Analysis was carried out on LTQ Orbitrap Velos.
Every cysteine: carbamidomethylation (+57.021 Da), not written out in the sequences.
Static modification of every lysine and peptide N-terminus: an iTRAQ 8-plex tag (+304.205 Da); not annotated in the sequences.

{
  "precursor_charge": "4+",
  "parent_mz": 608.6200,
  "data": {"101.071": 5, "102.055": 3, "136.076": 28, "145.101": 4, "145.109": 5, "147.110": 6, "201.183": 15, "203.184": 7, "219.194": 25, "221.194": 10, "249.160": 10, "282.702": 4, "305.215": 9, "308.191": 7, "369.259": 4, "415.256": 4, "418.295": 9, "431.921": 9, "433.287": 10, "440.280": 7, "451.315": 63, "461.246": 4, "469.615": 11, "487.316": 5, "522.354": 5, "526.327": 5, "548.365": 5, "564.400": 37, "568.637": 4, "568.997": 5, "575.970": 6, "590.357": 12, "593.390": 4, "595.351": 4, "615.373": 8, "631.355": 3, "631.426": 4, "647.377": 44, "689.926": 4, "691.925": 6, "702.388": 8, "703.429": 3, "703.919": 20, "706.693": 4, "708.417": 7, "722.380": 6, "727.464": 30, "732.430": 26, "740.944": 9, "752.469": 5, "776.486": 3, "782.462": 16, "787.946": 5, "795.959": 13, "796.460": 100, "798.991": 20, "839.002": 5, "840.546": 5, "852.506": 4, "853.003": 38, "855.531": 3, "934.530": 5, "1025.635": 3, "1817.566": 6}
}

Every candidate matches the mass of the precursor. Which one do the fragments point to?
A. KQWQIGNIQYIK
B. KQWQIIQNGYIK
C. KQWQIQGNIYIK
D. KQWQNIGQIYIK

The answer is D.

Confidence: 0.99
Labelled peaks:
| m/z | ion |
|---|---|
| 101.071 | imm Q |
| 136.076 | imm Y |
| 282.702 | y2++ |
| 305.215 | cleaved tag |
| 369.259 | b1++ |
| 433.287 | b2++ |
| 451.315 | y1 |
| 526.327 | b3++ |
| 564.400 | y2 |
| 590.357 | b4++ |
| 647.377 | b5++ |
| 703.919 | b6++ |
| 727.464 | y3 |
| 732.430 | b7++ |
| 787.946 | b8-NH3++ |
| 796.460 | b8++ |
| 840.546 | y4 |
| 853.003 | b9++ |
| 934.530 | b10++ |
| 1025.635 | y6 |